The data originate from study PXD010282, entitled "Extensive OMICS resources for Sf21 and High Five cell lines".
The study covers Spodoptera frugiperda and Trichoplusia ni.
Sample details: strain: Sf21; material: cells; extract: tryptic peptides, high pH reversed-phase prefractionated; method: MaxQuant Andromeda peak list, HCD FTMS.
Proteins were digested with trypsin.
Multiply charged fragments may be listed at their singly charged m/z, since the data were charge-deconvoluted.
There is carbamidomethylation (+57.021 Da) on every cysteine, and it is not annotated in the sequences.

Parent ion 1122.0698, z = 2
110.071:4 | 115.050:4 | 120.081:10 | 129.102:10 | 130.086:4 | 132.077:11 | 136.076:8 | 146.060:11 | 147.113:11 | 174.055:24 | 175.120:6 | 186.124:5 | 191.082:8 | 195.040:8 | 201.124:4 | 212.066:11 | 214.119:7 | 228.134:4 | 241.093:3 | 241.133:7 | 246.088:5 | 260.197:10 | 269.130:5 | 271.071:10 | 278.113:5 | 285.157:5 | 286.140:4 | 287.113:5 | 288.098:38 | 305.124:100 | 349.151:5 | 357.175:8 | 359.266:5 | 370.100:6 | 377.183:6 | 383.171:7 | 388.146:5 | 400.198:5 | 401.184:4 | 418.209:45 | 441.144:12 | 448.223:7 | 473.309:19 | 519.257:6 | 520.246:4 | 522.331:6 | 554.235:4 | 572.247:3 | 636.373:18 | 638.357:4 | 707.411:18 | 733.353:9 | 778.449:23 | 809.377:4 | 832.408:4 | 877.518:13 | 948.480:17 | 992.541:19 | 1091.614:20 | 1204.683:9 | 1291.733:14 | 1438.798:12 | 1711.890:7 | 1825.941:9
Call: NW[Trp->Kynurenin]INGSEFSIVDVAAYNVIK (fairly high, 90%)
Calculated monoisotopic mass: 2242.1270 Da; Share of listed intensity explained: 72%; Observed mass: 2242.125 Da; Order not fixed by the main ion series: N1-W2, G5-E7
Peak assignments:
  120.081 imm(F)
  129.102 y1-H2O
  130.086 y1-NH3
  136.076 imm(Y)
  147.113 y1
  186.124 internal NV-CO
  201.124 internal SI
  214.119 internal NV
  228.134 internal IN
  260.197 y2
  278.113 internal YN
  285.157 internal ING
  286.140 internal DVA
  287.113 b2-H2O
  288.098 b2-NH3
  305.124 b2
  349.151 internal AYN
  357.175 internal DVAA
  359.266 y3
  377.183 internal YNV
  388.146 internal NGSE
  400.198 b3-H2O
  401.184 b3-NH3
  418.209 b3
  448.223 internal AYNV
  473.309 y4
  572.247 b5-NH3
  636.373 y5
  707.411 y6
  778.449 y7
  877.518 y8
  992.541 y9
  1091.614 y10
  1204.683 y11
  1291.733 y12
  1438.798 y13
  1711.890 y16
  1825.941 y17